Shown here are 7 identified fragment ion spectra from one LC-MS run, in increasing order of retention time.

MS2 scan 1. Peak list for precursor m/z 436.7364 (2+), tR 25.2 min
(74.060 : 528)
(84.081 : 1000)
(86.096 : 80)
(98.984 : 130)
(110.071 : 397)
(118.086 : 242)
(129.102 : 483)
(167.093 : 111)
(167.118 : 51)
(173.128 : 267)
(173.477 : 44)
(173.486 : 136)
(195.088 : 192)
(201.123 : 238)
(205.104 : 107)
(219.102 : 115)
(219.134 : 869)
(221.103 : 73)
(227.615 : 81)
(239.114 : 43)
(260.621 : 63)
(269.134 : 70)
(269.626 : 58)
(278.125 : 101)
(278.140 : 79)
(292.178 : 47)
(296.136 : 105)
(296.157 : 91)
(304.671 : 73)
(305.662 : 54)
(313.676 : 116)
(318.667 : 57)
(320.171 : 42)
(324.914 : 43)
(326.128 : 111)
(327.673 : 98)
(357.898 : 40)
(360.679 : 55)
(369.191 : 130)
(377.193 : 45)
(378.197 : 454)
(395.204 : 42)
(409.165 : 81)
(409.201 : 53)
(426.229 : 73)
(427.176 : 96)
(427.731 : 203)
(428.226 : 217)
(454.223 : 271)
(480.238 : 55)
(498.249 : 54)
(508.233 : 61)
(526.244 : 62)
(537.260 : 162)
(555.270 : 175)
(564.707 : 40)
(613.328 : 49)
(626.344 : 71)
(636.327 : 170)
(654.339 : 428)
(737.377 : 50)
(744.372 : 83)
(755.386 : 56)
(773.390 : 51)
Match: KMGHTVTV - 99%
Monoisotopic mass: 871.4586 Da; Precursor error: -0.4 ppm; Protein: Cytokine-like nuclear factor N-PAC (GLYR1, Q49A26)
Ion assignments: y1 (118.086) | y2 (219.134) | y6 (613.328) | y7 (744.372) | b4 (454.223) | b4(2+) (227.615) | b5 (555.270) | b5(2+) (278.140) | b6 (654.339) | b6(2+) (327.673) | b7 (755.386) | b7(2+) (378.197) | y2-H2O (201.123) | b4-NH3(2+) (219.102) | b5-H2O (537.260) | b5-H2O(2+) (269.134) | b5-NH3(2+) (269.626) | b6-H2O (636.327) | b6-H2O(2+) (318.667) | b7-H2O (737.377) | b7-H2O(2+) (369.191) | a4 (426.229) | a6 (626.344) | precursor-H2O(2+) (427.731) | precursor-NH3(2+) (428.226) | int(GH-CO) (167.093) | int(GH) (195.088) | int(HT-H2O) (221.103) | int(HT) (239.114) | int(GHT-H2O) (278.125) | int(GHT) (296.136) | int(MGH) (326.128) | int(GHTV) (395.204) | int(MGHT) (427.176) | imm(T) (74.060) | imm(K-NH3) (84.081) | imm(H) (110.071)

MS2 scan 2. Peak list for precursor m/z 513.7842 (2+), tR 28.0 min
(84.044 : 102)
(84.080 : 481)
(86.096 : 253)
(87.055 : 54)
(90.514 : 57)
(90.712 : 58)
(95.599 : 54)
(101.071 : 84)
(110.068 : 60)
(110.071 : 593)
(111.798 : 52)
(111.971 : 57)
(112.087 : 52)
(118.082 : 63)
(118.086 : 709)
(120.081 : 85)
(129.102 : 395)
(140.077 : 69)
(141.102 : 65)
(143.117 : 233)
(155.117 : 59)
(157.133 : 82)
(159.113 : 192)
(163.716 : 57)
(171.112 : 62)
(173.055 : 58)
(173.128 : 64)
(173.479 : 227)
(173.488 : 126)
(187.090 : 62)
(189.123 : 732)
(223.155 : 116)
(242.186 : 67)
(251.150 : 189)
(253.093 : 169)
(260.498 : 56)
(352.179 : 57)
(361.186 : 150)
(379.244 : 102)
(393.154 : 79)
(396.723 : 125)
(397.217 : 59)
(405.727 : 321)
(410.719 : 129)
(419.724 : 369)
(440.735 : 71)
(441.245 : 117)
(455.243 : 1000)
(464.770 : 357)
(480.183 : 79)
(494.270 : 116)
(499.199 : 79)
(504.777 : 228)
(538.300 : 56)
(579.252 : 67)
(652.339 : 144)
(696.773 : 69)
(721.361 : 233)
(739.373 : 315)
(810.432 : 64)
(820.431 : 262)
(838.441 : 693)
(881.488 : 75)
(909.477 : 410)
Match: KLHDGTSVAV - 99%
Monoisotopic mass: 1025.5506 Da; Precursor error: +3.2 ppm; Protein: Uncharacterized aarF domain-containing protein kinase 5 (ADCK5, Q3MIX3)
Ion assignments: y1 (118.086) | y2 (189.123) | b2 (242.186) | b3 (379.244) | b4 (494.270) | b6 (652.339) | b7 (739.373) | b8 (838.441) | b8(2+) (419.724) | b9 (909.477) | b9(2+) (455.243) | y2-H2O (171.112) | b7-H2O (721.361) | b7-H2O(2+) (361.186) | b8-H2O (820.431) | b8-H2O(2+) (410.719) | a9 (881.488) | precursor-H2O(2+) (504.777) | int(DG) (173.055) | int(LH-CO) (223.155) | int(LH) (251.150) | int(HD) (253.093) | imm(K-NH3) (84.080) | imm(L/I) (86.096) | imm(H) (110.071)

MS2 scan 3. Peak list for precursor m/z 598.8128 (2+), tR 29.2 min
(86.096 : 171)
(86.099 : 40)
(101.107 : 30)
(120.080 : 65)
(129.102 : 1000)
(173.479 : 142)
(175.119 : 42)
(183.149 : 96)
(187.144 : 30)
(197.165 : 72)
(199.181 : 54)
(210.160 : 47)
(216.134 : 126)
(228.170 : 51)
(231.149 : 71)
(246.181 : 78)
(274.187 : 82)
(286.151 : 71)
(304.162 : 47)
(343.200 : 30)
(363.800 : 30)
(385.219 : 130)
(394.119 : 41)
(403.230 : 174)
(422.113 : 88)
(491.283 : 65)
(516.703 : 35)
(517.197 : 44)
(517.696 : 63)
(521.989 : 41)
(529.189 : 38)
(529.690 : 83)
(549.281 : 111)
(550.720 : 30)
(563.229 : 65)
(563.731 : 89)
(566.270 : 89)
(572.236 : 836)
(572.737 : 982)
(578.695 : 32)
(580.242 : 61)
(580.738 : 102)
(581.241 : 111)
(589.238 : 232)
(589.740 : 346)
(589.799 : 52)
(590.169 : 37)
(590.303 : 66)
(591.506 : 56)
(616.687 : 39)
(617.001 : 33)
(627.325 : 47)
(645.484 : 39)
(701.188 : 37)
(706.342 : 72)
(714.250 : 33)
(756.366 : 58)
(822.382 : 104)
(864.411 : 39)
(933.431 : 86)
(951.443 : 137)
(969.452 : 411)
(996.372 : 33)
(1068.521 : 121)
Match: KVFSEDGTSKV - 99%
Monoisotopic mass: 1195.6085 Da; Precursor error: +2.2 ppm; Protein: Growth factor receptor-bound protein 10 (GRB10, Q13322)
Ion assignments: y2 (246.181) | y5 (491.283) | y8 (822.382) | y9 (969.452) | y10 (1068.521) | b2 (228.170) | b6 (706.342) | b8 (864.411) | b9 (951.443) | b2-H2O (210.160) | b9-H2O (933.431) | a1 (101.107) | precursor-NH3(2+) (590.303) | imm(F) (120.080)

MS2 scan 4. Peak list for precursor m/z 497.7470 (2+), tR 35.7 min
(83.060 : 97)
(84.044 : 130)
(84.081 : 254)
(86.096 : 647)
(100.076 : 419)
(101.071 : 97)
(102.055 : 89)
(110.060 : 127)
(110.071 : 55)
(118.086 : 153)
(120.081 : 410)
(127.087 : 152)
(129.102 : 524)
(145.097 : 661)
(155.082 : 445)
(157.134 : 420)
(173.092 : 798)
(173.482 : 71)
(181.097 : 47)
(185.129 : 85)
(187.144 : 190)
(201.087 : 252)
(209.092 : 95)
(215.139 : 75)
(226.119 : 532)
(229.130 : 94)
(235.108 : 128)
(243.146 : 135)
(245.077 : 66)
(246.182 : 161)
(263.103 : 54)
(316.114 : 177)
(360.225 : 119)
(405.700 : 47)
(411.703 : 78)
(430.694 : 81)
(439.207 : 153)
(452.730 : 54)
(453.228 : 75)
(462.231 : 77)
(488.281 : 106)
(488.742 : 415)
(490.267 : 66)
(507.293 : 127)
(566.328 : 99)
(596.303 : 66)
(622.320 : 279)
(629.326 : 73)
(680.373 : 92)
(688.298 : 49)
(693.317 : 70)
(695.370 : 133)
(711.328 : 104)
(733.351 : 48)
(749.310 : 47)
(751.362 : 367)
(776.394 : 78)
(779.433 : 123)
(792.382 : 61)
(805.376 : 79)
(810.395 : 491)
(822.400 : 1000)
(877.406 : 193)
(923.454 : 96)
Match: ATAEDFNKV - 99%
Monoisotopic mass: 993.4767 Da; Precursor error: +2.7 ppm; Protein: Engulfment and cell motility protein 2 (ELMO2, Q96JJ3)
Ion assignments: y1 (118.086) | y2 (246.182) | y3 (360.225) | y4 (507.293) | y5 (622.320) | y6 (751.362) | y7 (822.400) | y7(2+) (411.703) | y8 (923.454) | y8(2+) (462.231) | b2 (173.092) | b7 (749.310) | b8 (877.406) | b8(2+) (439.207) | y1-H2O (100.076) | y4-NH3 (490.267) | y6-H2O (733.351) | y7-NH3 (805.376) | b2-H2O (155.082) | b3-H2O (226.119) | b8-NH3(2+) (430.694) | a2 (145.097) | precursor-H2O(2+) (488.742) | int(AE) (201.087) | int(DF-CO) (235.108) | int(NK) (243.146) | int(ED) (245.077) | int(DF) (263.103) | int(AED) (316.114) | imm(E-H2O) (84.044) | imm(K-NH3) (84.081) | imm(E) (102.055) | imm(F) (120.081)

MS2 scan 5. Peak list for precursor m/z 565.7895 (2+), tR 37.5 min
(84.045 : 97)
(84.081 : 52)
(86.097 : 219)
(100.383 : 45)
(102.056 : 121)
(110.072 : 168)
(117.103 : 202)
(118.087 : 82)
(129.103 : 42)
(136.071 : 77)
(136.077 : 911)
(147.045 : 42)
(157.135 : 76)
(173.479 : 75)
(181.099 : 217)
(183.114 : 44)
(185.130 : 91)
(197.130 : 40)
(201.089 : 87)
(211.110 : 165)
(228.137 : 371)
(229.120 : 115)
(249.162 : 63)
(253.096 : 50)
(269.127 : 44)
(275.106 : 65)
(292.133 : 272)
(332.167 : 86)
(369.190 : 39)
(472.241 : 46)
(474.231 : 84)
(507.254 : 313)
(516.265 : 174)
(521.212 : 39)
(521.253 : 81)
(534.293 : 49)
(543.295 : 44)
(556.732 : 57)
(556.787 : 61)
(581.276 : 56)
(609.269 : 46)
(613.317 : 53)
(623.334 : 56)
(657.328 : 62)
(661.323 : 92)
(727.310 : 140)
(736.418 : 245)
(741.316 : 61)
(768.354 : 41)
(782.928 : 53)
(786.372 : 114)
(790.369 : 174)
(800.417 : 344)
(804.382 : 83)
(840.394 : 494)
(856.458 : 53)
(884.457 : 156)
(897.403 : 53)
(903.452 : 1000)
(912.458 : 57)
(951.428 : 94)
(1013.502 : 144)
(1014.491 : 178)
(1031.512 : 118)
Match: VQLEREEEV - 99%
Monoisotopic mass: 1129.5615 Da; Precursor error: +2.6 ppm; Protein: U5 small nuclear ribonucleoprotein 200 kDa helicase (SNRNP200, O75643)
Ion assignments: y1 (118.087) | y5 (661.323) | y6 (790.369) | y7 (903.452) | y8 (1031.512) | y8(2+) (516.265) | b2 (228.137) | b7 (884.457) | b8 (1013.502) | b8(2+) (507.254) | y2-H2O (229.120) | y8-NH3 (1014.491) | b2-NH3 (211.110) | a7 (856.458) | precursor-H2O(2+) (556.787) | imm(E-H2O) (84.045) | imm(L/I) (86.097) | imm(E) (102.056)

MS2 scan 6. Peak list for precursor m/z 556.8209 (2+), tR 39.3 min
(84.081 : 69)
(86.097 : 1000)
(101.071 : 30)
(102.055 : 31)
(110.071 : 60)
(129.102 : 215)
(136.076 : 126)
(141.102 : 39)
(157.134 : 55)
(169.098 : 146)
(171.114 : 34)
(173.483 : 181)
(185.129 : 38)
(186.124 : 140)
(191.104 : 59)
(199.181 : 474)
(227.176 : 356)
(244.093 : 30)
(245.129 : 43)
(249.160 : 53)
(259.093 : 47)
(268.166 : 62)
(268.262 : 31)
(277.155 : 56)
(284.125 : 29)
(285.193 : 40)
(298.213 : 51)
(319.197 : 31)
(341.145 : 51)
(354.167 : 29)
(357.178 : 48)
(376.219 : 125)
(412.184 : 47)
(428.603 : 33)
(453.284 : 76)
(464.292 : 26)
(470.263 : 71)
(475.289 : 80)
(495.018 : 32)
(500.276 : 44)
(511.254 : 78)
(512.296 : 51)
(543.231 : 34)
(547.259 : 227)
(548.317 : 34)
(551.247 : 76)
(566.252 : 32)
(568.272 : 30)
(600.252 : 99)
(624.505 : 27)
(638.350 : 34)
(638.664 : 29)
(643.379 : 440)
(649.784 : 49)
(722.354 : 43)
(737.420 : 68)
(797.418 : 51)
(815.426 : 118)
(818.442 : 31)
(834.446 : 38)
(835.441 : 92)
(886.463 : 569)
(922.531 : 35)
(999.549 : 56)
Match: ILAGDPAVGKTA - 99%
Monoisotopic mass: 1111.6237 Da; Precursor error: +3.2 ppm; Protein: Intraflagellar transport protein 27 homolog (IFT27, Q9BW83)
Ion assignments: y2 (191.104) | y3 (319.197) | y4 (376.219) | y5 (475.289) | y7 (643.379) | y9 (815.426) | y10 (886.463) | y11 (999.549) | y11(2+) (500.276) | b2 (227.176) | b3 (298.213) | b5 (470.263) | b7 (638.350) | b8 (737.420) | b10 (922.531) | b11(2+) (512.296) | y9-H2O (797.418) | a2 (199.181) | int(PA-CO) (141.102) | int(LA-CO) (157.134) | int(PA) (169.098) | int(AV) (171.114) | int(LA) (185.129) | int(GK) (186.124) | int(AGD) (244.093) | int(PAV) (268.166) | int(DPA) (284.125) | int(VGK) (285.193) | int(AGDP) (341.145) | int(LAGD) (357.178) | int(PAVGK) (453.284) | imm(K-NH3) (84.081) | imm(L/I) (86.097)

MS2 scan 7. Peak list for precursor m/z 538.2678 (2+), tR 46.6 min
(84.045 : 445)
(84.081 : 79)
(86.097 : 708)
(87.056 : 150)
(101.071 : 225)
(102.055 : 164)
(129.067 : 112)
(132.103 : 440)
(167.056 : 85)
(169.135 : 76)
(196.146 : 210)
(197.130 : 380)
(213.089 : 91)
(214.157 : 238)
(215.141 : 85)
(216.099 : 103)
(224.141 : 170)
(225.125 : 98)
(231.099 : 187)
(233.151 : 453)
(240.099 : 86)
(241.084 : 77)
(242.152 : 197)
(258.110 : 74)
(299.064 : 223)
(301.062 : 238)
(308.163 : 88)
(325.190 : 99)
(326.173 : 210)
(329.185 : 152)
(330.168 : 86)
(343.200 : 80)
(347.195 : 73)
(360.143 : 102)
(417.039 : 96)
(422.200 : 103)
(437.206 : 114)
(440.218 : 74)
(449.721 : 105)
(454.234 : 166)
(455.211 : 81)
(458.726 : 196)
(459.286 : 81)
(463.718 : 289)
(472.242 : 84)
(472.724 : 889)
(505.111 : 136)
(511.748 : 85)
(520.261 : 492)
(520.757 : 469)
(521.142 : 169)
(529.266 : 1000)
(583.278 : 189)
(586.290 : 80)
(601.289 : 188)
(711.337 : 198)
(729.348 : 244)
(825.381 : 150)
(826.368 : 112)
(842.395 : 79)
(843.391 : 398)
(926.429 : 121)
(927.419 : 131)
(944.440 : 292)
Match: QLTEEQNTL - 99%
Monoisotopic mass: 1074.5193 Da; Precursor error: +1.6 ppm; Protein: Golgin subfamily A member 4 (GOLGA4, Q13439)
Ion assignments: y1 (132.103) | y2 (233.151) | y3 (347.195) | b2 (242.152) | b3 (343.200) | b4 (472.242) | b5 (601.289) | b6 (729.348) | b7 (843.391) | b8 (944.440) | y2-H2O (215.141) | y3-H2O (329.185) | y3-NH3 (330.168) | y5-H2O (586.290) | b2-H2O (224.141) | b2-NH3 (225.125) | b3-H2O (325.190) | b3-NH3 (326.173) | b4-H2O (454.234) | b5-H2O (583.278) | b6-H2O (711.337) | b7-H2O (825.381) | b7-NH3 (826.368) | b8-H2O (926.429) | b8-NH3 (927.419) | a1 (101.071) | a2 (214.157) | precursor-H2O(2+) (529.266) | int(TE-H2O) (213.089) | int(NT) (216.099) | int(TE) (231.099) | int(EQ-H2O) (240.099) | int(EQ) (258.110) | int(TEE) (360.143) | imm(E-H2O) (84.045) | imm(L/I) (86.097) | imm(N) (87.056) | imm(E) (102.055)

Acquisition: The specimen is from Homo sapiens. Experimental condition: run type: fraction series; strain: SK-N-MC expressing HLA-A*02:01; material: cells; health: Ewing sarcoma; treatment: interferon gamma; dose: 100 IU/mL; time: 24 h; extract: HLA class I peptides (bb7.2 immunoprecipitation); fraction: 2. Data were acquired on peptides that had not been treated with a protease. Spectra were recorded on Orbitrap Fusion using HCD fragmentation.